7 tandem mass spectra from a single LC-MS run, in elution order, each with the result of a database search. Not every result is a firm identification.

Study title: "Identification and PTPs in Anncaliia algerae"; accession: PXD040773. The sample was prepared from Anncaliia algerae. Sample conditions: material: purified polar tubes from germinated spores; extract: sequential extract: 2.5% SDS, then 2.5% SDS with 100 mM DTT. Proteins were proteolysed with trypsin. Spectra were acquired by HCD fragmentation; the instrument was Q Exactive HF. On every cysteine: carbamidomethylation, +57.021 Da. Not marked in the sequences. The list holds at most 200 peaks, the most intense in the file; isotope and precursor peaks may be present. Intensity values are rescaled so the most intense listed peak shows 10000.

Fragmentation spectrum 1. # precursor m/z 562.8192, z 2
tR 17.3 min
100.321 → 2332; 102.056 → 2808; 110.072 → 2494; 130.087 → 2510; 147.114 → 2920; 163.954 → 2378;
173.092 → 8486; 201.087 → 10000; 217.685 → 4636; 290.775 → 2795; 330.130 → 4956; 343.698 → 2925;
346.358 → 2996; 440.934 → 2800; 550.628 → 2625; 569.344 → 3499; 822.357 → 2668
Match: AEELLHTALK [high]
Modifications: none
Explained intensity: 59%
Bonds covered: 4 of 9
Peak annotations: 102.056 [imm E] | 110.072 [imm H] | 130.087 [y1-NH3+] | 147.114 [y1+] | 173.092 [a2+] | 201.087 [b2+] | 330.130 [b3+] | 569.344 [y5+]

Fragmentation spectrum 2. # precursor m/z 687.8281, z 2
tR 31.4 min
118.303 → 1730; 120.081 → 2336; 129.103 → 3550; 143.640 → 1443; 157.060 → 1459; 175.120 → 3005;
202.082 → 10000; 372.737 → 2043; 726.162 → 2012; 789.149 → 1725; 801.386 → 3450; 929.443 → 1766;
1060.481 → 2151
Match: SNIMQTFSSFGR [high]
Modifications: none
Explained intensity: 62%
Bonds covered: 5 of 11
Peak annotations: 120.081 [imm F] | 175.120 [y1+] | 202.082 [b2+] | 801.386 [y7+] | 929.443 [y8+] | 1060.481 [y9+]

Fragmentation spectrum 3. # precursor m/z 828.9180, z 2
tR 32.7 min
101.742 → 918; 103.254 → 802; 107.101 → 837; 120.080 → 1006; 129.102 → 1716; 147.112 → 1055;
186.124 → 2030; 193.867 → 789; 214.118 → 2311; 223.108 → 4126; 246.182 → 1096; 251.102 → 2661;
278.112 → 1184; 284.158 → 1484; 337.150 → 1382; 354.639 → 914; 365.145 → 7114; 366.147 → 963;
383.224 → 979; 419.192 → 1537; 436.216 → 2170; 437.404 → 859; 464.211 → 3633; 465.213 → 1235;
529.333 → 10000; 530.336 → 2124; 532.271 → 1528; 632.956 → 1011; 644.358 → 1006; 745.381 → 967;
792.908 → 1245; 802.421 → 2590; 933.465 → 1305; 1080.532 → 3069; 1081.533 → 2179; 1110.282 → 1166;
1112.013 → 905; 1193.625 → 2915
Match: SYNVIFMGTDPSVVK [very high]
Modifications: none
Explained intensity: 82%
Bonds covered: 10 of 14
Peak annotations: 120.080 [imm F] | 129.102 [y1-H2O+] | 147.112 [y1+] | 186.124 [internal NV-CO] | 214.118 [internal NV] | 223.108 [a2+] | 246.182 [y2+] | 251.102 [b2+] | 278.112 [internal YN] | 284.158 [internal PSV] | 337.150 [a3+] | 365.145 [b3+] | 366.147 [b3+ iso1] | 383.224 [internal PSVV] | 436.216 [a4+] | 464.211 [b4+] | 465.213 [b4+ iso1] | 529.333 [y5+] | 530.336 [y5+ iso1] | 644.358 [y6+] | 802.421 [y8+] | 933.465 [y9+] | 1080.532 [y10+] | 1081.533 [y10+ iso1] | 1193.625 [y11+]

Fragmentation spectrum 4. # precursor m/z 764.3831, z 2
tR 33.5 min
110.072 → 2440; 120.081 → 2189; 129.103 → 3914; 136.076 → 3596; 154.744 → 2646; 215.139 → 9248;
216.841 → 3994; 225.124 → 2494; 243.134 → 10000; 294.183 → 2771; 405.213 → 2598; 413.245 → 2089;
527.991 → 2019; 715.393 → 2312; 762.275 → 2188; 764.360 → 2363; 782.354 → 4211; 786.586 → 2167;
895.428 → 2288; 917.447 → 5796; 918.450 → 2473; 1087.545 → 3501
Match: ELIYNLTEEEFK [high]
Modifications: none
Explained intensity: 61%
Bonds covered: 4 of 11
Peak annotations: 120.081 [imm F] | 129.103 [y1-H2O+] | 136.076 [imm Y] | 215.139 [a2+] | 225.124 [b2-H2O+] | 243.134 [b2+] | 294.183 [y2+] | 405.213 [y3-H2O+] | 782.354 [y6+] | 895.428 [y7+] | 1087.545 [b9-H2O+]

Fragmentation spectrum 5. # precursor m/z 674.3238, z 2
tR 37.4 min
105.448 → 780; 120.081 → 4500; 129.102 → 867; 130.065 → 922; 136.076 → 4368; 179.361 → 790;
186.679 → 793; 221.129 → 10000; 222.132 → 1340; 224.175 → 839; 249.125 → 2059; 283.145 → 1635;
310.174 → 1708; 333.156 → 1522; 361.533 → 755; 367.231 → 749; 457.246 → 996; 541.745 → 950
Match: TFYFNAFFYK [high]
Modifications: none
Explained intensity: 80%
Bonds covered: 3 of 9
Peak annotations: 120.081 [imm F] | 129.102 [y1-H2O+] | 136.076 [imm Y] | 221.129 [a2+] | 222.132 [a2+ iso1] | 249.125 [b2+] | 310.174 [y2+] | 333.156 [internal FNA] | 457.246 [y3+] | 541.745 [y8-NH3++]

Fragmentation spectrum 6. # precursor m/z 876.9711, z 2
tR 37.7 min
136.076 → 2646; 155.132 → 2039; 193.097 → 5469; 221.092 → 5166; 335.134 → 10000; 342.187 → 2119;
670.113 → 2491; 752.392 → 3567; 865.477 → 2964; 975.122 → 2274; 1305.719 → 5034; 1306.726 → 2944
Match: GYNIPMLVIGGGGYTIK [high]
Modifications: none
Explained intensity: 81%
Bonds covered: 5 of 16
Peak annotations: 136.076 [imm Y] | 193.097 [a2+] | 221.092 [b2+] | 335.134 [b3+] | 752.392 [y8+] | 865.477 [y9+] | 1305.719 [y13+] | 1306.726 [y13+ iso1]

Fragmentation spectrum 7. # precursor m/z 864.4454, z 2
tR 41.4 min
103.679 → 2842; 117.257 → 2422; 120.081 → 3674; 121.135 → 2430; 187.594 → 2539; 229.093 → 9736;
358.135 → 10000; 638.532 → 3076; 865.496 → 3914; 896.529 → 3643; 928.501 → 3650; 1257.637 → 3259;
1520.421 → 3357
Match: NNEIESLYTIGSLFK [low]
Peak annotations: 120.081 [imm F] | 229.093 [b2+] | 358.135 [b3+] | 928.501 [y8+]